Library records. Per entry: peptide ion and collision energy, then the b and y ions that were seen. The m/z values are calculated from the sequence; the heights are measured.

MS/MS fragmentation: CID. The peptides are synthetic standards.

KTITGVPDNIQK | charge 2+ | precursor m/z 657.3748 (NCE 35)
    230.150	50 "b2"
    275.171	30 "y2"
    343.234	40 "b3"
    388.255	10 "y3"
    444.282	80 "b4"
    486.261	10 "y9^2+"
    501.303	40 "b5"
    502.298	280 "y4"
    520.293	20 "b10^2+"
    584.322	60 "b11^2+"
    593.327	60 "y11^2+"
    600.372	609 "b6"
    617.325	30 "y5"
    697.424	70 "b7"
    714.378	999 "y6"
    812.451	210 "b8"
    813.446	140 "y7"
    870.468	280 "y8"
    926.494	50 "b9"
    971.516	290 "y9"
    1039.578	140 "b10"
    1084.600	180 "y10"
    1167.637	160 "b11"
    1185.647	300 "y11"

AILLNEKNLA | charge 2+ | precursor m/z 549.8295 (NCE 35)
    185.128	95 "b2"
    203.139	32 "y2"
    298.213	174 "b3"
    411.297	143 "b4"
    445.277	63 "y4"
    448.764	333 "b8^2+"
    457.769	222 "y8^2+"
    505.306	999 "b9^2+"
    514.311	32 "y9^2+"
    525.340	48 "b5"
    574.320	79 "y5"
    654.382	95 "b6"
    688.362	380 "y6"
    782.477	79 "b7"
    801.446	222 "y7"
    896.520	571 "b8"
    914.531	254 "y8"
    1009.604	32 "b9"

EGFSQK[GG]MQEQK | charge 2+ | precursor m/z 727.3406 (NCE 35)
    275.171	150 "y2"
    334.140	30 "b3"
    404.214	220 "y3"
    421.172	20 "b4"
    453.229	20 "y6^2+"
    517.258	100 "y7^2+"
    525.737	20 "b8^2+"
    532.273	440 "y4"
    549.230	40 "b5"
    560.774	490 "y8^2+"
    590.259	20 "b9^2+"
    634.309	320 "y9^2+"
    654.288	60 "b10^2+"
    663.313	999 "y5"
    791.368	160 "b6"
    905.451	709 "y6"
    922.409	160 "b7"
    1033.510	180 "y7"
    1050.467	150 "b8"
    1120.542	190 "y8"
    1179.510	160 "b9"
    1307.568	110 "b10"

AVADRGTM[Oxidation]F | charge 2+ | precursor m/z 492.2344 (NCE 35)
    166.086	70 "y1"
    171.113	170 "b2"
    242.150	40 "b3"
    285.653	10 "b6^2+"
    313.122	110 "y2"
    314.150	30 "y5^2+"
    357.177	20 "b4"
    407.182	410 "y7^2+"
    409.695	559 "b8^2+"
    414.169	60 "y3"
    456.716	100 "y8^2+"
    471.191	70 "y4"
    513.278	90 "b5"
    570.299	40 "b6"
    627.292	60 "y5"
    671.347	190 "b7"
    742.319	130 "y6"
    813.356	999 "y7"
    818.383	300 "b8"

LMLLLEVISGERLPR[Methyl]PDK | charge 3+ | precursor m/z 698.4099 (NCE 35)
    245.132	110 "b2"
    313.685	40 "y5^2+"
    358.216	110 "b3"
    359.193	30 "y3"
    448.277	30 "y7^2+"
    471.300	70 "b4"
    512.799	30 "y8^2+"
    541.309	100 "y9^2+"
    584.384	50 "b5"
    584.825	180 "y10^2+"
    626.362	220 "y5"
    641.367	210 "y11^2+"
    677.892	180 "b12^2+"
    690.902	120 "y12^2+"
    734.434	10 "b13^2+"
    739.446	80 "y6"
    755.423	330 "y13^2+"
    811.965	290 "y14^2+"
    812.495	470 "b7"
    868.507	509 "y15^2+"
    895.547	40 "y7"
    916.545	240 "b16^2+"
    925.579	999 "b8"
    974.058	70 "b17^2+"
    990.569	110 "y17^2+"
    1012.611	20 "b9"
    1024.590	10 "y8"
    1081.611	10 "y9"

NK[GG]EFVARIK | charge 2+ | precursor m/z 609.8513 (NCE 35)
    260.197	80 "y2"
    293.705	30 "y5^2+"
    317.153	30 "b4^2+"
    357.188	420 "b2"
    402.206	30 "b6^2+"
    416.298	290 "y3"
    431.761	20 "y7^2+"
    480.257	300 "b7^2+"
    486.231	410 "b3"
    487.335	909 "y4"
    536.799	470 "b8^2+"
    552.830	959 "y8^2+"
    586.404	809 "y5"
    633.299	140 "b4"
    732.367	170 "b5"
    733.472	999 "y6"
    803.405	210 "b6"
    862.515	969 "y7"
    959.506	240 "b7"
    1072.590	330 "b8"

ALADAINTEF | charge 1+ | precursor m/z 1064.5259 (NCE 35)
    371.193	50 "b4"
    396.177	50 "y3"
    442.230	90 "b5"
    510.219	100 "y4"
    555.314	350 "b6"
    623.304	70 "y5"
    669.357	150 "b7"
    694.341	20 "y6"
    770.404	330 "b8"
    809.368	50 "y7"
    880.405	120 "y8"
    899.447	999 "b9"

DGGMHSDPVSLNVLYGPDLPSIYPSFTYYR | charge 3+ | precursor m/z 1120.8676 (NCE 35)
    498.177	10 "b5"
    501.246	20 "y3"
    548.759	20 "y8^2+"
    585.209	30 "b6"
    602.293	40 "y4"
    605.761	30 "b12^2+"
    655.296	100 "b13^2+"
    697.343	220 "y11^2+"
    700.236	80 "b7"
    711.838	80 "b14^2+"
    749.362	20 "y5"
    753.885	30 "y12^2+"
    793.369	120 "b15^2+"
    797.288	20 "b8"
    821.880	80 "b16^2+"
    836.394	20 "y6"
    859.925	200 "y14^2+"
    870.406	50 "b17^2+"
    888.436	360 "y15^2+"
    896.357	90 "b9"
    927.920	130 "b18^2+"
    933.446	689 "y7"
    969.967	220 "y16^2+"
    983.389	20 "b10"
    984.462	719 "b19^2+"
    1026.509	589 "y17^2+"
    1076.043	20 "y18^2+"
    1076.504	90 "b21^2+"
    1096.510	729 "y8"
    1133.046	30 "b22^2+"
    1189.607	10 "y20^2+"
    1209.594	60 "y9"
    1210.516	70 "b12"
    1214.578	619 "b23^2+"
    1233.123	30 "y21^2+"
    1296.626	100 "y10"
    1309.584	140 "b13"
    1331.184	20 "y23^2+"
    1380.155	80 "b26^2+"
    1393.679	999 "y11"
    1422.668	190 "b14"
    1430.679	40 "b27^2+"
    1432.213	20 "y25^2+"
    1500.743	20 "y26^2+"
    1506.763	40 "y12"
    1512.210	40 "b28^2+"
    1566.263	110 "y27^2+"
    1585.732	300 "b15"
    1593.742	30 "b29^2+"
    1594.774	10 "y28^2+"
    1621.790	20 "y13"
    1642.753	120 "b16"
    1718.842	80 "y14"
    1775.864	170 "y15"
    1854.833	20 "b18"
    1938.927	30 "y16"
    1967.917	70 "b19"